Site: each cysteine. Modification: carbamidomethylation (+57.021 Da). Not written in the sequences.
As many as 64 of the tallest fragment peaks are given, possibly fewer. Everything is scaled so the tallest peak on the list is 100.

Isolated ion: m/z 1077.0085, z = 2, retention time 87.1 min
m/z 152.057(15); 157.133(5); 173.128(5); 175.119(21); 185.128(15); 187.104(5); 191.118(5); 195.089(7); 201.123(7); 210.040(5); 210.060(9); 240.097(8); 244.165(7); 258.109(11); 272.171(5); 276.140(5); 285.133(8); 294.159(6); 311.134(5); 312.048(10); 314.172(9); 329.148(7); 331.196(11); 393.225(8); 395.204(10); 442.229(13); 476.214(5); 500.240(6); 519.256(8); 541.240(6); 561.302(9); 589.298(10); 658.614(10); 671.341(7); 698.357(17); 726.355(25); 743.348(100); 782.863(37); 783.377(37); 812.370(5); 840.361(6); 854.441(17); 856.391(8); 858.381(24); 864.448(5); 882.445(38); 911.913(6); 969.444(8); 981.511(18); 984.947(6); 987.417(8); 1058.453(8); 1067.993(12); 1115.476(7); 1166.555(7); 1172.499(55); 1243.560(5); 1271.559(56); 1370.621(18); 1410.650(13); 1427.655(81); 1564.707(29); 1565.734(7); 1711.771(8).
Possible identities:
1. LAEQFHGVVGGAEN[+0.9840]GQYGYR [firm, 99%]
Modified residues: deamidation on N14
Elemental formula: C95H137N27O31
Monoisotopic mass: 2151.9974 Da
Precursor error: +2.4 ppm
Cleavages seen: 15 of 19
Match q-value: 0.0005
From protein: Alkyldihydroxyacetonephosphate synthase (ads-1, O45218)
Location: 416-435
Protein's organism: Caenorhabditis elegans
Observed mass: 2152.002 Da
Order not shown by the fragments: L1-A2, G15-Y17, G18-Y19
Ions assigned:
m/z 152.057(15) [n/a]; 157.133(5) [a2]; 173.128(5) [n/a]; 175.119(21) [y1]; 185.128(15) [b2]; 187.104(5) [n/a]; 191.118(5) [n/a]; 195.089(7) [int(HG)]; 201.123(7) [n/a]; 210.040(5) [n/a]; 210.060(9) [n/a]; 240.097(8) [int(EQ-H2O)]; 244.165(7) [n/a]; 258.109(11) [int(EQ)]; 272.171(5) [n/a]; 276.140(5) [n/a]; 285.133(8) [int(FH)]; 294.159(6) [n/a]; 311.134(5) [int(AEQ-H2O)]; 312.048(10) [n/a]; 314.172(9) [b3]; 329.148(7) [int(AEQ)]; 331.196(11) [n/a]; 393.225(8) [int(HGVV)]; 395.204(10) [y3]; 442.229(13) [b4]; 476.214(5) [int(AEQF)]; 500.240(6) [n/a]; 519.256(8) [n/a]; 541.240(6) [y4-NH3]; 561.302(9) [a5]; 589.298(10) [b5]; 658.614(10) [n/a]; 671.341(7) [n/a]; 698.357(17) [a6]; 726.355(25) [b6]; 743.348(100) [y6]; 782.863(37) [y15²⁺]; 783.377(37) [b7]; 812.370(5) [n/a]; 840.361(6) [n/a]; 854.441(17) [n/a]; 856.391(8) [y16²⁺]; 858.381(24) [y7]; 864.448(5) [b8-H2O]; 882.445(38) [b8]; 911.913(6) [y17-NH3²⁺]; 969.444(8) [n/a]; 981.511(18) [b9]; 984.947(6) [y18²⁺]; 987.417(8) [y8]; 1058.453(8) [y9]; 1067.993(12) [p-H2O²⁺]; 1115.476(7) [y10]; 1166.555(7) [n/a]; 1172.499(55) [y11]; 1243.560(5) [n/a]; 1271.559(56) [y12]; 1370.621(18) [y13]; 1410.650(13) [b14]; 1427.655(81) [y14]; 1564.707(29) [y15]; 1565.734(7) [n/a]; 1711.771(8) [y16].

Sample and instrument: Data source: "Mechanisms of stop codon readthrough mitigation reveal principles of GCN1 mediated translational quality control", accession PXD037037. The study covers Caenorhabditis elegans and Homo sapiens. enzyme=trypsin. Spectra were recorded on Q Exactive HF using HCD fragmentation.